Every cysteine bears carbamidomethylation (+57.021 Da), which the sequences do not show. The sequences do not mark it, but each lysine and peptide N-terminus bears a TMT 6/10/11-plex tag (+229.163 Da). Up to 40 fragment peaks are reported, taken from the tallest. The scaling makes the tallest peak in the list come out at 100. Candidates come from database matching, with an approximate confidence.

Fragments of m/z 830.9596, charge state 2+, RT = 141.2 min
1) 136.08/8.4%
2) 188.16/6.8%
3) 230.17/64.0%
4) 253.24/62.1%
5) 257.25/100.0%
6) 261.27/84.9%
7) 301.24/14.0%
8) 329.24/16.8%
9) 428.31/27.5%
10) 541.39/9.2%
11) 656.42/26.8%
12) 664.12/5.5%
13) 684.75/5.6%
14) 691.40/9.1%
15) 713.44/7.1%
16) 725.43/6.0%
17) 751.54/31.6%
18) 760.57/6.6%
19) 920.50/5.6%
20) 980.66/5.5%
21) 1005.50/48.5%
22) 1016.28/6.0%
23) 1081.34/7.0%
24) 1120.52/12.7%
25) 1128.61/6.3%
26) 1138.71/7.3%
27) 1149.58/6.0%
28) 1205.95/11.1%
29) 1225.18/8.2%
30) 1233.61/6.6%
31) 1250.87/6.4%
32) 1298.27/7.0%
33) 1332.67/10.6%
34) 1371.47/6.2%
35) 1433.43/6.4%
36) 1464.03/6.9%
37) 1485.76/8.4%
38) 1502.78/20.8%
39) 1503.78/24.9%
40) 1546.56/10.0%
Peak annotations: 691.40 is y3, 1005.50 is y6, 1120.52 is y7, 1233.61 is y8, 329.24 is b1, 428.31 is b2, 541.39 is b3, 656.42 is b4, 713.44 is b5, 301.24 is a1, 230.17 is cleaved tag
Candidate sequences:
1. VVLDGPCWEK	99%
Molecular formula: C70[13C]8H123N15[15N]2O20S
Precursor mass error: -0.8 ppm
Explained intensity: 33%
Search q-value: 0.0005
From protein: Uncharacterized protein (MGAL_10B040734, A0A8B6CZT4)

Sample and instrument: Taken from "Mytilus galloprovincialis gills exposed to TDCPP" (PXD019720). The sample material stems from Mytilus galloprovincialis. Recorded for this sample: run type: fraction series; material: gills; mixed conditions: control, solvent control (acetone) and TDCPP 10 µg/L at 7 and 28 days; extract: high pH reversed-phase peptide fraction; fraction: fraction 5. Protease: trypsin. Acquisition was done on LTQ Orbitrap Elite.